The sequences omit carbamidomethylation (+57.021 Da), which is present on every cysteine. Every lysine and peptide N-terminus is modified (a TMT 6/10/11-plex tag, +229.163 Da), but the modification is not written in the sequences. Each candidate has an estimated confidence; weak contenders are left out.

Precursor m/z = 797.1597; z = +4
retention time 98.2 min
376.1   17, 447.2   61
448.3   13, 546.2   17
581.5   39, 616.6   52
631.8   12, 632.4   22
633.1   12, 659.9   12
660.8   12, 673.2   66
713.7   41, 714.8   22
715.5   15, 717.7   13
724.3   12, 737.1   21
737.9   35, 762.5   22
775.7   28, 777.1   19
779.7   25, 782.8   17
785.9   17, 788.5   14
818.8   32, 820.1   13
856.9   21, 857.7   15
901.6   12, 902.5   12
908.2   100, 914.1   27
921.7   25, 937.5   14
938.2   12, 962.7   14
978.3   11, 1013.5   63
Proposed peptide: MAPPIYTEVLEYDDGTPATMSQVAK
Reliability: 99%
Modified residues: only the fixed ones; Chemical formula: C136[13C]8H227N29[15N]2O45S2; Calculated monoisotopic mass: 3184.6078 Da; Mass error: +0.6 ppm; Matched intensity: 38%; Cleavages seen: 11 of 24; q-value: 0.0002; Neutral mass: 3184.610 Da; Specificity: one end was not made by the enzyme
Ions assigned: {"376.1": "y1+", "447.2": "y2+", "448.3": "y2+ iso1", "546.2": "y3+", "581.5": "y9++", "631.8": "y10++", "717.7": "y12++", "775.7": "y13++", "818.8": "b12++", "856.9": "y14++", "902.5": "b6+", "921.7": "y15++", "962.7": "b15++", "978.3": "y16++", "1013.5": "b16++"}

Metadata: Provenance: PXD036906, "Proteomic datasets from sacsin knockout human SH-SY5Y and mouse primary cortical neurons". Species: Mus musculus. Enzymatic digestion was performed using trypsin. How were the ions fragmented? By CID. Fragment tolerance: 0.5 m/z.